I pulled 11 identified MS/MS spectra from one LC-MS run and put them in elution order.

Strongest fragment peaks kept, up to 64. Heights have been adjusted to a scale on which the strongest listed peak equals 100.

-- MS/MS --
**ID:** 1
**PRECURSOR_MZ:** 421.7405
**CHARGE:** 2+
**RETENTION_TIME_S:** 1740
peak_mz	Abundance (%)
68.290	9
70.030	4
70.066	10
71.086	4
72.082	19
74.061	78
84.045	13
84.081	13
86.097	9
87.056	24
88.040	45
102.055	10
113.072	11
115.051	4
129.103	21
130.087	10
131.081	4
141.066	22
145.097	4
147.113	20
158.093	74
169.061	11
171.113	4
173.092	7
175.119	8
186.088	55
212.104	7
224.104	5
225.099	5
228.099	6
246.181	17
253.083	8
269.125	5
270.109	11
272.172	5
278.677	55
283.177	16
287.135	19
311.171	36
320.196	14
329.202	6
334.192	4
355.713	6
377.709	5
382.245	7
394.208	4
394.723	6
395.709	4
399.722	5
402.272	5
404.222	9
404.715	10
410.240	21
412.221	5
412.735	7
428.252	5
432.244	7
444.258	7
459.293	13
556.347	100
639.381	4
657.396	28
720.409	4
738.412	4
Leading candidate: NATPGGVVK
Posterior probability: 0.99
Cleavages seen: 6 of 8
Matched peaks:
imm P 70.066
imm V 72.082
imm T 74.061
imm K-NH3 84.081
a_1+ 87.056
GG internal 115.051
y_1-H2O+ 129.103
y_1-NH3+ 130.087
AT-CO internal 145.097
y_1+ 147.113
a_2+ 158.093
b_2-NH3+ 169.061
AT internal 173.092
b_2+ 186.088
PGG internal 212.104
y_2+ 246.181
b_3-H2O+ 269.125
b_3-NH3+ 270.109
y_6++ 278.677
b_3+ 287.135
PGGV internal 311.171
y_7-H2O++ 320.196
y_7++ 329.202
y_8-H2O++ 355.713
y_4+ 402.272
PGGVV internal 410.240
precursor-H2O++ 412.735
y_5+ 459.293
y_6+ 556.347
y_7-H2O+ 639.381
y_7+ 657.396

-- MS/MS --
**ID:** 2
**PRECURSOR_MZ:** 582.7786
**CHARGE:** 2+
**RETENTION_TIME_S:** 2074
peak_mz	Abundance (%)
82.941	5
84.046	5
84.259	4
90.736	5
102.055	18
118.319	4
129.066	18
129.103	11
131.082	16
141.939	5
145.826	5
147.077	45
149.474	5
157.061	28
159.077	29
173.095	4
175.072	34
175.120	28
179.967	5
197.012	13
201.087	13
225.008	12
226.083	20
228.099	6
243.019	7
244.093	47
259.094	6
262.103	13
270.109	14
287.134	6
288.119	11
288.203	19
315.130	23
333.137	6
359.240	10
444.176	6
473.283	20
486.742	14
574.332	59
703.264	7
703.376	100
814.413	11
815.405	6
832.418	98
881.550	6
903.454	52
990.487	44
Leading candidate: SSSAEETNAIR
Posterior probability: 0.99
Cleavages seen: 9 of 10
Matched peaks:
imm E-H2O 84.046
imm E 102.055
SA-CO internal 131.082
a_2+ 147.077
b_2-H2O+ 157.061
SA internal 159.077
b_2+ 175.072
y_1+ 175.120
AE internal 201.087
b_3-H2O+ 244.093
EE internal 259.094
b_3+ 262.103
SAE-H2O internal 270.109
TNA internal 287.134
SAE internal 288.119
y_2+ 288.203
b_4-H2O+ 315.130
b_4+ 333.137
y_3+ 359.240
b_5-H2O+ 444.176
y_4+ 473.283
y_9-H2O++ 486.742
y_5+ 574.332
y_6+ 703.376
y_7-H2O+ 814.413
y_7+ 832.418
y_8+ 903.454
y_9+ 990.487

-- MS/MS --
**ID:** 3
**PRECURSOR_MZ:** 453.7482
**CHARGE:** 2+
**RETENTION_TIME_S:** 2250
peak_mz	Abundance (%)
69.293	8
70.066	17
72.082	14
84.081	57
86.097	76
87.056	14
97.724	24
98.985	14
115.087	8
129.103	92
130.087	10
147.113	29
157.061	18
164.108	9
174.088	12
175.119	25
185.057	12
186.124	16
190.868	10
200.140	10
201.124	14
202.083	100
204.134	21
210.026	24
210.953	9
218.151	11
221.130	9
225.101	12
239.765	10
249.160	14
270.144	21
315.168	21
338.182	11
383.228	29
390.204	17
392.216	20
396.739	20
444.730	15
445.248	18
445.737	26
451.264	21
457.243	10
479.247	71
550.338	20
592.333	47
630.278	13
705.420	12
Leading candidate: SNLISSSAK
Posterior probability: 0.99
Cleavages seen: 6 of 8
Matched peaks:
imm K-NH3 84.081
imm L/I 86.097
imm N 87.056
y_1-H2O+ 129.103
y_1-NH3+ 130.087
y_1+ 147.113
a_2+ 174.088
b_2-NH3+ 185.057
y_2-H2O+ 200.140
y_2-NH3+ 201.124
b_2+ 202.083
y_2+ 218.151
b_3+ 315.168
y_4+ 392.216
y_5+ 479.247
y_6+ 592.333
y_7+ 705.420

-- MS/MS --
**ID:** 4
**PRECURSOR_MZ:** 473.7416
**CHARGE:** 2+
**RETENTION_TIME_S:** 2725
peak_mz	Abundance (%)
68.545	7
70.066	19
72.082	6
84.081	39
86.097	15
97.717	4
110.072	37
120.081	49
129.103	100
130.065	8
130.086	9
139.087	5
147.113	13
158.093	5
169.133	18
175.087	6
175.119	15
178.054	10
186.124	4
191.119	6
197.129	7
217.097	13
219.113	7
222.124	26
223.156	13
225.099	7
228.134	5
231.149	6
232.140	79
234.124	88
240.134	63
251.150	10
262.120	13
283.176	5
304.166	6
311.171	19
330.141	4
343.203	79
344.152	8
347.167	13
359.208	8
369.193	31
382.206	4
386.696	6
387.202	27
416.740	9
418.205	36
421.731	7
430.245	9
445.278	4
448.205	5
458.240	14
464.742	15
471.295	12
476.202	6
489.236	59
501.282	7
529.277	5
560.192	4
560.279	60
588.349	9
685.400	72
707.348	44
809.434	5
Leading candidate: [-17.0265]-QKFAAADGR
Posterior probability: 0.99
Cleavages seen: 7 of 8
Matched peaks:
imm K-NH3 84.081
imm F 120.081
y_1-NH3+ 158.093
y_1+ 175.119
FA-CO internal 191.119
FA internal 219.113
b_2-H2O+ 222.124
y_2+ 232.140
b_2+ 240.134
y_3-NH3+ 330.141
y_3+ 347.167
a_3+ 359.208
b_3-H2O+ 369.193
b_3+ 387.202
y_4+ 418.205
a_4+ 430.245
b_4+ 458.240
a_5+ 501.282
b_5+ 529.277
y_6+ 560.279
y_7+ 707.348

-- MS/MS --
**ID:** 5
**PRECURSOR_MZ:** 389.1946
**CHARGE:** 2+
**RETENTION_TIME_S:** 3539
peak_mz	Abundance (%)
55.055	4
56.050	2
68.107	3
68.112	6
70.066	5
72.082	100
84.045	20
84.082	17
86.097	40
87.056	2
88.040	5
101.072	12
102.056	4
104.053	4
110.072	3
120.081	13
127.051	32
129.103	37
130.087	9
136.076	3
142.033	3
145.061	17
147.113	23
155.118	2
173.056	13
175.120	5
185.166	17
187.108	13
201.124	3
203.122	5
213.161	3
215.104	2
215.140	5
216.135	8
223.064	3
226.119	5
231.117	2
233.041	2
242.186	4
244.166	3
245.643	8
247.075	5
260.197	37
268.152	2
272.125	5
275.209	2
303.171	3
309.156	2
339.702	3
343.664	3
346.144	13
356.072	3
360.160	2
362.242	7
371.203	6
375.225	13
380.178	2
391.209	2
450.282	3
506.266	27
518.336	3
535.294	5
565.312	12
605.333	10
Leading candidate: GDVMDLK
Posterior probability: 0.99
Cleavages seen: 5 of 6
Matched peaks:
imm V 72.082
imm K-NH3 84.082
imm L/I 86.097
imm D 88.040
imm M 104.053
y_1-H2O+ 129.103
y_1-NH3+ 130.087
a_2+ 145.061
y_1+ 147.113
b_2+ 173.056
DV-CO internal 187.108
VM-CO internal 203.122
DV internal 215.104
VM internal 231.117
y_2-H2O+ 242.186
MD internal 247.075
y_2+ 260.197
b_3+ 272.125
y_5++ 303.171
DVM internal 346.144
MDL internal 360.160
y_3+ 375.225
y_4+ 506.266
y_5+ 605.333

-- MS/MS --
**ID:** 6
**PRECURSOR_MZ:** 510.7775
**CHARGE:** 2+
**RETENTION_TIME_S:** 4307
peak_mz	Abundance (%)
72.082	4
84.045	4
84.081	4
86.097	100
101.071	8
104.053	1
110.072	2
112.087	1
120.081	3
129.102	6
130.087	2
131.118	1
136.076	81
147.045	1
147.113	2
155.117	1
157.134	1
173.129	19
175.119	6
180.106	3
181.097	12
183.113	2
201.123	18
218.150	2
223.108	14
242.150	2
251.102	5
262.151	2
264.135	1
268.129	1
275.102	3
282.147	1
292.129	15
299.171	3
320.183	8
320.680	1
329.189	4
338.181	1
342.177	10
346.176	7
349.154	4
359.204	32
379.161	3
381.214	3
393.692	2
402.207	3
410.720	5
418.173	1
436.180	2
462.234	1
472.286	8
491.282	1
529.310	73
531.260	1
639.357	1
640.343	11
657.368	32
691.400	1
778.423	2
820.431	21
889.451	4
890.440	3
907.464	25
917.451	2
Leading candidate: ISYQGLPSR
Posterior probability: 0.99
Cleavages seen: 8 of 8
Matched peaks:
imm Q-NH3 84.045
imm L/I 86.097
imm Q 101.071
imm R-NH3 112.087
imm Y 136.076
a_2+ 173.129
y_1+ 175.119
b_2-H2O+ 183.113
b_2+ 201.123
SY-CO internal 223.108
SY internal 251.102
y_2+ 262.151
YQ-CO internal 264.135
YQ internal 292.129
QGL internal 299.171
y_6-H2O++ 320.183
y_6++ 329.189
y_3-NH3+ 342.177
b_3-H2O+ 346.176
YQG internal 349.154
y_3+ 359.204
SYQ internal 379.161
y_7-NH3++ 402.207
y_7++ 410.720
SYQG internal 436.180
YQGL internal 462.234
y_4+ 472.286
y_5+ 529.310
b_5-H2O+ 531.260
y_6-H2O+ 639.357
y_6-NH3+ 640.343
y_6+ 657.368
y_7+ 820.431
y_8-H2O+ 889.451
y_8-NH3+ 890.440
y_8+ 907.464

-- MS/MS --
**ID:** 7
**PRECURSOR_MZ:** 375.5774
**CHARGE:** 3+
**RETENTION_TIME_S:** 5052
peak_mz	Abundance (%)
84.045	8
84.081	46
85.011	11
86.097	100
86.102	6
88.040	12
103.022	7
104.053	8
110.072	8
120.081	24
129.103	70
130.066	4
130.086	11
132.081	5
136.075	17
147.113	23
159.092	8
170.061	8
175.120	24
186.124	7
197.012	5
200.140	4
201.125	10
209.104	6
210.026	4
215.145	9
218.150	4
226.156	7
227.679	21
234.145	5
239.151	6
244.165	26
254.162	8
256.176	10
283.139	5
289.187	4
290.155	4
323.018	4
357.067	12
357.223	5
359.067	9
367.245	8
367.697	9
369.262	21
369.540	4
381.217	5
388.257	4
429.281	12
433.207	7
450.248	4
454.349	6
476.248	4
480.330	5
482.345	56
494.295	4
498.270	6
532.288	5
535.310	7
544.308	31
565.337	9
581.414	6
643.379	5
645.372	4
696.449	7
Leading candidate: VRILVDGKPK
Posterior probability: 0.99
Cleavages seen: 7 of 9
Matched peaks:
imm K-NH3 84.081
imm L/I 86.097
imm D 88.040
b_2-NH3++ 120.081
y_1-H2O+ 129.103
y_1-NH3+ 130.086
y_1+ 147.113
GK internal 186.124
y_4++ 215.145
y_2-H2O+ 226.156
b_2-NH3+ 239.151
y_2+ 244.165
b_2+ 256.176
b_3+ 369.262
y_4+ 429.281
a_4+ 454.349
b_4+ 482.345
y_5+ 544.308
b_5+ 581.414
y_6+ 643.379
b_6+ 696.449

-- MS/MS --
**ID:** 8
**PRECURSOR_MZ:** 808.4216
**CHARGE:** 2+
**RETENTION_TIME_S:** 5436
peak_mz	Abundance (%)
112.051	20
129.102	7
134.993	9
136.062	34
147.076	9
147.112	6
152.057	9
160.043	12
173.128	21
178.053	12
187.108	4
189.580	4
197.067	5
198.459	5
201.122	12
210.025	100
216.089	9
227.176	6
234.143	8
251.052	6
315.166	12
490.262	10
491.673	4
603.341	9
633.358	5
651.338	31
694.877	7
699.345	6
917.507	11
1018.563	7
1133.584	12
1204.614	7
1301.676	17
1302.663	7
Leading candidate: SINPADTSQVIANASK
Posterior probability: 0.99
Cleavages seen: 10 of 15
Matched peaks:
y_1-H2O+ 129.102
y_1+ 147.112
a_2+ 173.128
b_2+ 201.122
y_2+ 234.143
b_3+ 315.166
y_5+ 490.262
y_6+ 603.341
y_13++ 651.338
b_7+ 699.345
y_9+ 917.507
y_10+ 1018.563
y_11+ 1133.584
y_12+ 1204.614
y_13+ 1301.676

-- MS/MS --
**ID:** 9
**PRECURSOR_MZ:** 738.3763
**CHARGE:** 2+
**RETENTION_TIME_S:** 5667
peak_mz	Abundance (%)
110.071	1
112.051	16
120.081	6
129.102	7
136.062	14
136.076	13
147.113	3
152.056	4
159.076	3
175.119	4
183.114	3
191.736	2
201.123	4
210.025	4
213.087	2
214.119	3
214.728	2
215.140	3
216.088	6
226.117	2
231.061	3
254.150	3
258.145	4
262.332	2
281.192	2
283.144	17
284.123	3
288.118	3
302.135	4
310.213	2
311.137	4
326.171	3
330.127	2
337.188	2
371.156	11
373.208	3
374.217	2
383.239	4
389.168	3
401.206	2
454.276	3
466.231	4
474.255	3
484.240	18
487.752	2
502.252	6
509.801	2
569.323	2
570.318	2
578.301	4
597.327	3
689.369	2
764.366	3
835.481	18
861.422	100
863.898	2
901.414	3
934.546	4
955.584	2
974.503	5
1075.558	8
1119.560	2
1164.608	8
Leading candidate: ISAETIPGEGFAGAR
Posterior probability: 0.99
Cleavages seen: 8 of 14
Matched peaks:
imm F 120.081
SA internal 159.076
y_1+ 175.119
b_2-H2O+ 183.114
b_2+ 201.123
TI internal 215.140
b_3-H2O+ 254.150
PGE internal 284.123
SAE internal 288.118
AET internal 302.135
a_4+ 373.208
y_4+ 374.217
SAET internal 389.168
b_4+ 401.206
a_5+ 474.255
b_5-H2O+ 484.240
y_10++ 487.752
b_5+ 502.252
y_6+ 578.301
b_6-H2O+ 597.327
y_8+ 764.366
y_9+ 861.422
y_10+ 974.503
y_11+ 1075.558

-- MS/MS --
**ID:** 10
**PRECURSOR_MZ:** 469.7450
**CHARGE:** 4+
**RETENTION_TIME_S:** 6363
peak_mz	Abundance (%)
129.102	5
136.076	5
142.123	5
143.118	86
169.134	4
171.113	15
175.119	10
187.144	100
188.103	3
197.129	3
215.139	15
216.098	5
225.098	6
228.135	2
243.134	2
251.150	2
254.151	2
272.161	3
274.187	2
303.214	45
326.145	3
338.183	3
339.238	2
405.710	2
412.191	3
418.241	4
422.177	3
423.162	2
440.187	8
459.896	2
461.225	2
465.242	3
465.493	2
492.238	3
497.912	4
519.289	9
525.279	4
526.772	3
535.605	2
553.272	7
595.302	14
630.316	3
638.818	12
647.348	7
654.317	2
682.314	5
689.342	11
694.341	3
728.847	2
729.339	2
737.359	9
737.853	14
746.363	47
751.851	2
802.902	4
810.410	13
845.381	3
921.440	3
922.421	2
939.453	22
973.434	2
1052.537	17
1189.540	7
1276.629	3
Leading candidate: GITINTSHIEYQTDKR
Posterior probability: 0.99
Cleavages seen: 14 of 15
Matched peaks:
imm Y 136.076
a_2+ 143.118
b_2+ 171.113
y_1+ 175.119
IT-CO internal 187.144
NT-CO internal 188.103
IT-H2O internal 197.129
IT internal 215.139
NT internal 216.098
SH internal 225.098
IN internal 228.135
IE internal 243.134
HI internal 251.150
b_3-H2O+ 254.151
b_3+ 272.161
y_2+ 303.214
TSH internal 326.145
SHI internal 338.183
y_6++ 405.710
y_3+ 418.241
NTSH internal 440.187
y_11+++ 459.896
y_7-H2O++ 461.225
precursor-H2O++++ 465.242
precursor-NH3++++ 465.493
y_12+++ 497.912
y_4+ 519.289
y_8++ 526.772
y_13+++ 535.605
y_9++ 595.302
y_5-NH3+ 630.316
y_10++ 638.818
y_5+ 647.348
y_11++ 689.342
y_12-H2O++ 737.359
y_12-NH3++ 737.853
y_12++ 746.363
y_13++ 802.902
y_6+ 810.410
y_7-H2O+ 921.440
y_7-NH3+ 922.421
y_7+ 939.453
y_8+ 1052.537
y_10+ 1276.629

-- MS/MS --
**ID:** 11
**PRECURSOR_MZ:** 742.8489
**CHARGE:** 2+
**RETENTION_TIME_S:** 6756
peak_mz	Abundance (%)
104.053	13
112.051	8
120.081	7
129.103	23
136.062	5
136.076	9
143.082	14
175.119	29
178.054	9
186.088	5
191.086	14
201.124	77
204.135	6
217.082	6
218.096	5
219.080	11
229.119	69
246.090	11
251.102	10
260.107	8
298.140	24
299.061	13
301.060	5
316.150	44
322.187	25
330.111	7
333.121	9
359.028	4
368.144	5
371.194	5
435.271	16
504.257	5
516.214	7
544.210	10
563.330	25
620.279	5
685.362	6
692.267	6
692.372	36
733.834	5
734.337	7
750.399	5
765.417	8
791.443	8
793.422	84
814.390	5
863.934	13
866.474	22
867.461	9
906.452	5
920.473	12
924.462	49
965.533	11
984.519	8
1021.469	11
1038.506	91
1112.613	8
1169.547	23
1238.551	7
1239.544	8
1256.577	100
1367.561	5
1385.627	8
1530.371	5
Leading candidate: VESMNMTEQIFR
Posterior probability: 0.99
Cleavages seen: 11 of 11
Matched peaks:
imm M 104.053
imm F 120.081
y_1+ 175.119
SM-CO internal 191.086
a_2+ 201.124
ES internal 217.082
MN-CO internal 218.096
SM internal 219.080
b_2+ 229.119
MN internal 246.090
b_3-H2O+ 298.140
b_3+ 316.150
y_2+ 322.187
SMN internal 333.121
EQI internal 371.194
y_3+ 435.271
b_5-NH3+ 544.210
y_4+ 563.330
y_10-NH3++ 620.279
y_5+ 692.372
precursor-NH3++ 734.337
y_6+ 793.422
y_7-H2O+ 906.452
y_7+ 924.462
y_8-NH3+ 1021.469
y_8+ 1038.506
y_9+ 1169.547
y_10-NH3+ 1239.544
y_10+ 1256.577
y_11+ 1385.627

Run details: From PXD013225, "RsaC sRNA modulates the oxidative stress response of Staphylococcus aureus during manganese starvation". The sample originates from Staphylococcus aureus. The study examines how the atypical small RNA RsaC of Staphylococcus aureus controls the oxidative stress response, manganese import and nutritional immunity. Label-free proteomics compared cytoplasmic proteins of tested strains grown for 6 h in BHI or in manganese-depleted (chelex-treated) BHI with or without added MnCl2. Sample details: material: cytoplasmic proteins; method: label-free nanoLC-MS/MS. The enzyme used for digestion was trypsin.